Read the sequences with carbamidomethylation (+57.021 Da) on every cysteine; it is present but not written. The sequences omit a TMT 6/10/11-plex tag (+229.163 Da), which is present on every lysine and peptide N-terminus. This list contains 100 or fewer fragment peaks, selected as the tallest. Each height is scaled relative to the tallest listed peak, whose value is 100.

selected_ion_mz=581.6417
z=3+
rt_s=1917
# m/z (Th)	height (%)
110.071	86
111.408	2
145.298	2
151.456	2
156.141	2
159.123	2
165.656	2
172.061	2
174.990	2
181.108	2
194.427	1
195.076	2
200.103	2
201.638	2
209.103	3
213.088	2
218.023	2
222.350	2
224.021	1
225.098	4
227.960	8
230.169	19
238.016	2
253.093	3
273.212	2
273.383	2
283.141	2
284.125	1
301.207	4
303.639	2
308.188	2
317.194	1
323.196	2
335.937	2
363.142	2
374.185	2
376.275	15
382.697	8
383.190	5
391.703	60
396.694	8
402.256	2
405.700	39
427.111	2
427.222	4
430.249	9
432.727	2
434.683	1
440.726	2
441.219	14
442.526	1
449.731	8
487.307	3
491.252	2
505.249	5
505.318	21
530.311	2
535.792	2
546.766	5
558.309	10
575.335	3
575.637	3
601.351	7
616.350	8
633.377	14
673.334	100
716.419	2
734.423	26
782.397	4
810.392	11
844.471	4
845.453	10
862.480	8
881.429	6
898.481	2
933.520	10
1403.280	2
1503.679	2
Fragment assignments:
  376.275 y1 +K
  505.318 y2 +E
  633.377 y3 +Q
  317.194 y3++
  734.423 y4 +T
  862.480 y5 +Q
  933.520 y6 +A
  535.792 y7++ +H
  301.207 b1 +A
  430.249 b2 +E
  558.309 b3 +Q
  673.334 b4 +D
  810.392 b5 +H
  405.700 b5++
  881.429 b6 +A
  441.219 b6++
  505.249 b7++ +Q
  487.307 y2-H2O
  616.350 y3-NH3
  308.188 y3-H2O++
  716.419 y4-H2O
  844.471 y5-H2O
  845.453 y5-NH3
  396.694 b5-H2O++
  546.766 b8-H2O++
  273.212 a1
  402.256 a2
  530.311 a3
  782.397 a5
  575.637 parent-H2O+++
  181.108 internal-HA-CO
  200.103 internal-AQ
  209.103 internal-HA
  225.098 internal-DH-CO
  253.093 internal-DH
  110.071 immonium H
  230.169 cleaved tag
Plausible peptides:
* AEQDHAQTQEK | 99%
Modified residues: only the fixed ones; Bonds covered: 10 of 10; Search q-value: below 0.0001; Observed mass: 1741.903 Da

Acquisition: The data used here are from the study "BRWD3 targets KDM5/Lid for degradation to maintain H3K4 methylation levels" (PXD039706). Species of origin: Drosophila melanogaster. Protein cleavage by trypsin. These are HCD spectra acquired on Orbitrap Fusion.